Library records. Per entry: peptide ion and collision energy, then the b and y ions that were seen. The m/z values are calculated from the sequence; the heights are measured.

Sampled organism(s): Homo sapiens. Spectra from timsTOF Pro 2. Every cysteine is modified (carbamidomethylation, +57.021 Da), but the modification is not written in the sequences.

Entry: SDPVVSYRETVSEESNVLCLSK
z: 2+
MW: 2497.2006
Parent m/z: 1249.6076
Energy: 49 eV
No.,mass,norm. int.,assignment
1,498.256,977,b5
2,507.260,478,y4
3,904.452,478,b8
4,1049.530,999,y9
5,1178.572,478,y10

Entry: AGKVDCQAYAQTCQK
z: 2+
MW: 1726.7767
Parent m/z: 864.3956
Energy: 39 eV
No.,mass,norm. int.,assignment
1,275.171,833,y2
2,356.229,999,b4
3,471.256,888,b5
4,536.250,888,y4
5,631.287,204,b6
6,664.308,592,y5
7,735.345,999,y6
8,759.345,629,b7
9,830.383,444,b8
10,898.409,777,y7
11,969.446,389,y8
12,993.446,222,b9
13,1064.483,814,b10
14,1097.504,426,y9
15,1192.542,666,b11
16,1257.535,647,y10
17,1372.562,204,y11
18,1471.630,185,y12
19,1581.678,481,b14

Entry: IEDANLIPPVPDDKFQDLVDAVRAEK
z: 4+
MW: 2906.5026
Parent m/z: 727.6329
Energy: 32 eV
No.,mass,norm. int.,assignment
1,243.134,717,b2
2,358.161,615,b3
3,394.717,525,y7++
4,429.198,320,b4
5,500.793,602,y9++
6,503.294,653,y4
7,543.241,794,b5
8,558.306,512,y10++
9,602.362,141,y5
10,622.336,704,y11++
11,656.325,999,b6
12,673.399,282,y6
13,769.409,295,b7
14,788.426,602,y7
15,887.495,295,y8
16,923.471,628,y16++
17,1000.579,295,y9
18,1021.531,909,y18++
19,1062.583,640,b10
20,1070.058,730,y19++
21,1115.605,563,y10
22,1126.600,359,y20++
23,1243.664,128,y11
24,1518.828,128,y13

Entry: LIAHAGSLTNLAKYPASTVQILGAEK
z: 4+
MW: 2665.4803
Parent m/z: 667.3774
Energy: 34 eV
No.,mass,norm. int.,assignment
1,347.193,126,y3
2,379.724,431,y7++
3,404.214,484,y4
4,435.271,284,b4
5,506.309,484,b5
6,517.298,999,y5
7,546.314,631,b11++
8,563.330,379,b6
9,630.382,463,y6
10,650.362,536,b7
11,688.875,558,y13++
12,727.412,568,b14++
13,758.441,894,y7
14,763.446,610,b8
15,788.441,116,y15++
16,857.509,610,y8
17,864.494,978,b9
18,955.031,400,b19++
19,958.557,252,y9
20,978.537,294,b10
21,1091.621,347,b11
22,1162.658,315,b12
23,1213.679,558,y12
24,1453.816,116,b14